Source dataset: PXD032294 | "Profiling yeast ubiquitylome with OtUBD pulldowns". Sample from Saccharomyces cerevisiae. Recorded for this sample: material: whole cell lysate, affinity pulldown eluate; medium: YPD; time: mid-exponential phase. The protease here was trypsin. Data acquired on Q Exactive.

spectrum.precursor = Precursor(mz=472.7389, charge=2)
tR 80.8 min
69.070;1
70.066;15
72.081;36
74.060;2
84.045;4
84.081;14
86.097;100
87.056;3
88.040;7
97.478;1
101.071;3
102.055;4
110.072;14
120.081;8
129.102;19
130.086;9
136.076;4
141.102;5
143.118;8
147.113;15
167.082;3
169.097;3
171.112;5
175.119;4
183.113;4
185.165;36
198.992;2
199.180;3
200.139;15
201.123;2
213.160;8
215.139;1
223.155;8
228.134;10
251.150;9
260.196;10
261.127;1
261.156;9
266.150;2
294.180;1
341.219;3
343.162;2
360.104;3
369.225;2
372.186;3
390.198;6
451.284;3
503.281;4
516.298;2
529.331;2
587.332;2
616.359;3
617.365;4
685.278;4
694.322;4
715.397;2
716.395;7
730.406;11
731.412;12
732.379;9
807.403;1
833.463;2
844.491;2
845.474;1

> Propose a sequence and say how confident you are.
HLAC[+45.9877]VDLK (strong)

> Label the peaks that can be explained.
86.097 [immonium L/I], 72.081 [immonium V], 129.102 [y1-H2O], 147.113 [y1], 84.081 [immonium K-NH3], 110.072 [immonium H], 260.196 [y2], 251.150 [b2], 130.086 [y1-NH3], 223.155 [a2], 88.040 [immonium D], 685.278 [b6], 694.322 [y6], 807.403 [y7]

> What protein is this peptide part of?
DNA damage-inducible protein 1 (DDI1, P40087), residues 297 to 304.

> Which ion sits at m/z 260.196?
m/z 260.196 = y2; the last 2 residues (LK), charge 1+.